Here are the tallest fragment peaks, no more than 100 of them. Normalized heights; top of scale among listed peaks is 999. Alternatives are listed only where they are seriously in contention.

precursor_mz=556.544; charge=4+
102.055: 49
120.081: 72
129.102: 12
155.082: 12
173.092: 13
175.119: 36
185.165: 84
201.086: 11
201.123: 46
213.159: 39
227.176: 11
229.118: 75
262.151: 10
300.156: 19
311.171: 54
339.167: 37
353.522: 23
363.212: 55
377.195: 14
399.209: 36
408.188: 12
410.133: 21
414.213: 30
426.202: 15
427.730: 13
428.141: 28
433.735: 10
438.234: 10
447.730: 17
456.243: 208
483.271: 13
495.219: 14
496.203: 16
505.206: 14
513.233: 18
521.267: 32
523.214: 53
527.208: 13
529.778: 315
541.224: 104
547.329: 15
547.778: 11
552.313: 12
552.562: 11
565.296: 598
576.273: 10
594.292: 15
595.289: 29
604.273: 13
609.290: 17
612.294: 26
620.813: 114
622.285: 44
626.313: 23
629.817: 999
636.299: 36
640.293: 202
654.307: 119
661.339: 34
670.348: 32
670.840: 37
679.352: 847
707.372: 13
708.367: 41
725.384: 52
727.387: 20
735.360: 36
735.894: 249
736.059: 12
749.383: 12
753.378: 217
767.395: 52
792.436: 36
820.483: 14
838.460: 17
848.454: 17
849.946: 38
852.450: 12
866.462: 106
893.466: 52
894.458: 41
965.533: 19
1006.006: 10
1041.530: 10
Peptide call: VLN[-17.0265]GASDLLVEAFGEIGRHSR [0.70]
Observed mass: 2222.147 Da
Labelled peaks: y11^2 629.817 | y12^2 679.352 | y10^2 565.296 | y9^2 529.778 | y13^2 735.894 | b8 753.378 | y8^2 456.243 | b7 640.293 | y11-H2O^2 620.813 | b9 866.462 | a2 185.165 | internal DL 229.118 | immonium F 120.081 | y6^2 363.212 | y16^2 893.466 | a8 725.384 | immonium E 102.055 | internal DL-CO 201.123 | b7-H2O 622.285 | y8-NH3 894.458 | b2 213.159 | y15^2 849.946 | internal LN[-17.0265]GA 339.167 | y12-NH3^2 670.840 | y3 399.209 | y14^2 792.436 | y1 175.119 | b8-H2O 735.360 | y9-NH3^2 521.267 | y12-H2O^2 670.348 | a7 612.294 | y9^3 353.522 | y13-NH3^2 727.387 | b10 965.533 | internal VEA 300.156 | a9 838.460 | b9-H2O 848.454 | y8-NH3^2 447.730 | y10^3 377.195 | internal EA-CO 173.092 | y7^2 427.730 | internal EA 201.086 | internal LL 227.176 | y2 262.151 | y19^2 1006.006 | b5 438.234 | y9-NH3 1041.530

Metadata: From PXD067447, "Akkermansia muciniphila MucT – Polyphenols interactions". Sample from Akkermansia muciniphila ATCC BAA-835. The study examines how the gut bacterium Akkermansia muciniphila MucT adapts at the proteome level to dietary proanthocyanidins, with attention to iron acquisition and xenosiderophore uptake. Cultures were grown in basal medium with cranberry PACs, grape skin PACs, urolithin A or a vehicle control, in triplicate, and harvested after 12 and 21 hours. Experimental condition: strain: MucT (ATCC BAA-835); material: cells; medium: basal medium; treatment: vehicle control; time: 21 h. The protease here was trypsin. Instrument: Orbitrap Exploris 480; fragmentation: HCD.